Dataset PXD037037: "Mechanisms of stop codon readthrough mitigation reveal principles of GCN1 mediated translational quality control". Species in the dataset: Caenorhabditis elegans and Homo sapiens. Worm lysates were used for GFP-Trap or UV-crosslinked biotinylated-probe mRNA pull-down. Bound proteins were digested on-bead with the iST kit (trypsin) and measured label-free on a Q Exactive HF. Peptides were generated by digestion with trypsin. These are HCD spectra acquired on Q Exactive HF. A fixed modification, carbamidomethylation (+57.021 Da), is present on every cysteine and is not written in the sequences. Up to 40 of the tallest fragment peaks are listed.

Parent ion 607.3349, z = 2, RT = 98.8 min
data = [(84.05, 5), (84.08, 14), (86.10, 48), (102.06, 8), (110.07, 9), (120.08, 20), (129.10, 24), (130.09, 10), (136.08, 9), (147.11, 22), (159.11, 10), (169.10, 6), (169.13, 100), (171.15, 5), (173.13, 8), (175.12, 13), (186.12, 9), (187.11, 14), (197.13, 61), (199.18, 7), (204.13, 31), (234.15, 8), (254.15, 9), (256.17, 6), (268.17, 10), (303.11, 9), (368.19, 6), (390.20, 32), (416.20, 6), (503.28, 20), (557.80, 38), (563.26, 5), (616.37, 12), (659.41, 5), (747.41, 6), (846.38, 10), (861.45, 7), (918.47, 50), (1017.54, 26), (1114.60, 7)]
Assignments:
| m/z | ion |
|---|---|
| 147.11 | y1 +K |
| 204.13 | y2 +G |
| 390.20 | y4 +GE |
| 503.28 | y5 +L |
| 616.37 | y6 +L |
| 747.41 | y7 +M |
| 861.45 | y8 +N |
| 918.47 | y9 +G |
| 1017.54 | y10 +V |
| 1114.60 | y11 +P |
| 557.80 | y11++ |
| 197.13 | b2 +VP |
| 129.10 | y1-H2O |
| 130.09 | y1-NH3 |
| 186.12 | y2-H2O |
| 187.11 | y2-NH3 |
| 169.13 | a2 |
| 254.15 | internal PVG |
| 303.11 | internal GNM |
| 368.19 | internal PVGN |
| 416.20 | internal GNML |
| 84.05 | immonium E-H2O |
| 84.08 | immonium K-NH3 |
| 86.10 | immonium L/I |
| 102.06 | immonium E |
Hits:
#1 VPVGNMLLGEGK [secure]
Modifications: none; Theoretical neutral mass: 1212.6536 Da; Mass error: +1.3 ppm; Matched intensity: 81%; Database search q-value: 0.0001; Protein: Acyl-CoA dehydrogenase family member 11 (acds-10, O01590); Location: 820-831; Organism: Caenorhabditis elegans; Residues whose order the peaks leave open: G9-E10